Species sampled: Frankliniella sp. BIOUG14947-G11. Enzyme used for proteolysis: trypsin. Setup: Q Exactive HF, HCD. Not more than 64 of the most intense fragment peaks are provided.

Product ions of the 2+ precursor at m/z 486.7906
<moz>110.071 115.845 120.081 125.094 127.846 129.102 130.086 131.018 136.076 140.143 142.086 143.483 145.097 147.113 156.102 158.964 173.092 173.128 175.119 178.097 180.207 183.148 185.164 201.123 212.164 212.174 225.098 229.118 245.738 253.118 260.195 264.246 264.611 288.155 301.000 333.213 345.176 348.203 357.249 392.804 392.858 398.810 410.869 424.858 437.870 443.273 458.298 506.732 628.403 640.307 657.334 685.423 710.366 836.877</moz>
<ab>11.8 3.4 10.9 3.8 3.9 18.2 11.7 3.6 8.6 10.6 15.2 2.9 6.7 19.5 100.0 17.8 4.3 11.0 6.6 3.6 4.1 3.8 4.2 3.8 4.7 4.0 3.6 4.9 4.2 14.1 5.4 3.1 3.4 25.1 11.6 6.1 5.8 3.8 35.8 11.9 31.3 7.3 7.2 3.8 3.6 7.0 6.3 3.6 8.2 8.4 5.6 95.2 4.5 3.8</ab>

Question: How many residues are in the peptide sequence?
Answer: 9 residues.

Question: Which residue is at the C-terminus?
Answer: Lysine [K].

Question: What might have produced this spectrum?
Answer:
1. SK[Lactyl]GAVTPIK, probable, 90%

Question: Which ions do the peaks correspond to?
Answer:
y1: 147.113
y2: 260.195
y3: 357.249
y4: 458.298
y6: 628.403
y7: 685.423
y8^2: 443.273
b2: 288.155
b3: 345.176
y1-18: 129.102
y1-17: 130.086

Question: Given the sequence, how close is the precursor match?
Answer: Taking 486.7898 as the calculated m/z, the error equals +1.5 ppm.

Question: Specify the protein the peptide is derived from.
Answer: Procathepsin L-like isoform X1 (LOC113203300, A0A9C6WXX4, Frankliniella occidentalis), residues 130 to 138 (not unique: other genes encoding it, 3).

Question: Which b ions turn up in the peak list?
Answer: b2 and b3.

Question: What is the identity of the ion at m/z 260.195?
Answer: That's y2 at m/z 260.195, in other words the last 2 residues (IK), charge 1+.